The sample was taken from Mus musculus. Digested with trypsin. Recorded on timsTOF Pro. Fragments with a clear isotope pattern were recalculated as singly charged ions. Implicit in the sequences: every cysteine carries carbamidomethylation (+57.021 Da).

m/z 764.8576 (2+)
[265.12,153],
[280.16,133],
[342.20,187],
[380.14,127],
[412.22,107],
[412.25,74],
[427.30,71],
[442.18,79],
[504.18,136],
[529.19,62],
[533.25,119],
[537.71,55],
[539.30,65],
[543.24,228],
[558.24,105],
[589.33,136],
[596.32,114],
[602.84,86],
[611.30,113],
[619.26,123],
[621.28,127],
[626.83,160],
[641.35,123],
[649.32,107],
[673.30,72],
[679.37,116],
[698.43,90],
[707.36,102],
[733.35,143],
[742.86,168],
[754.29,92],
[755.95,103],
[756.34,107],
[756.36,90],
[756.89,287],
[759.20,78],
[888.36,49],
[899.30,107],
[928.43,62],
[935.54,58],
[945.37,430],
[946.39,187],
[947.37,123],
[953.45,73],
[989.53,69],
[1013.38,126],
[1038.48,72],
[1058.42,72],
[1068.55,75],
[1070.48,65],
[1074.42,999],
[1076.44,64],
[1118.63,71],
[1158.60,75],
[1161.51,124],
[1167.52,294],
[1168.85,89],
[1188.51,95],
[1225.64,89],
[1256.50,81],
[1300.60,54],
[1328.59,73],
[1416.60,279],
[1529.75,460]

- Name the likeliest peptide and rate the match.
  IDLLEGDTECHAR
Est. probability: 99%

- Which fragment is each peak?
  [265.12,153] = ?,
[280.16,133] = ?,
[342.20,187] = b(3),
[380.14,127] = ?,
[412.22,107] = ?,
[412.25,74] = ?,
[427.30,71] = ?,
[442.18,79] = ?,
[504.18,136] = ?,
[529.19,62] = ?,
[533.25,119] = ?,
[537.71,55] = y(9) 2+,
[539.30,65] = ?,
[543.24,228] = y(4),
[558.24,105] = ?,
[589.33,136] = ?,
[596.32,114] = ?,
[602.84,86] = ?,
[611.30,113] = ?,
[619.26,123] = ?,
[621.28,127] = ?,
[626.83,160] = ?,
[641.35,123] = b(6),
[649.32,107] = ?,
[673.30,72] = ?,
[679.37,116] = ?,
[698.43,90] = ?,
[707.36,102] = ?,
[733.35,143] = ?,
[742.86,168] = ?,
[754.29,92] = ?,
[755.95,103] = ?,
[756.34,107] = parent-NH3 2+,
[756.36,90] = ?,
[756.89,287] = ?,
[759.20,78] = ?,
[888.36,49] = y(7),
[899.30,107] = ?,
[928.43,62] = ?,
[935.54,58] = ?,
[945.37,430] = y(8),
[946.39,187] = ?,
[947.37,123] = ?,
[953.45,73] = ?,
[989.53,69] = ?,
[1013.38,126] = ?,
[1038.48,72] = ?,
[1058.42,72] = ?,
[1068.55,75] = ?,
[1070.48,65] = ?,
[1074.42,999] = y(9),
[1076.44,64] = ?,
[1118.63,71] = ?,
[1158.60,75] = ?,
[1161.51,124] = ?,
[1167.52,294] = ?,
[1168.85,89] = ?,
[1188.51,95] = ?,
[1225.64,89] = ?,
[1256.50,81] = ?,
[1300.60,54] = y(11),
[1328.59,73] = ?,
[1416.60,279] = ?,
[1529.75,460] = ?

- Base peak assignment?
  Peak m/z 1074.42 -> y(9): the last 9 residues (EGDTECHAR), charge 1+.

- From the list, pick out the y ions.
  y4, y7, y8, y9 and y11.

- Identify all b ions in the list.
  b3 and b6.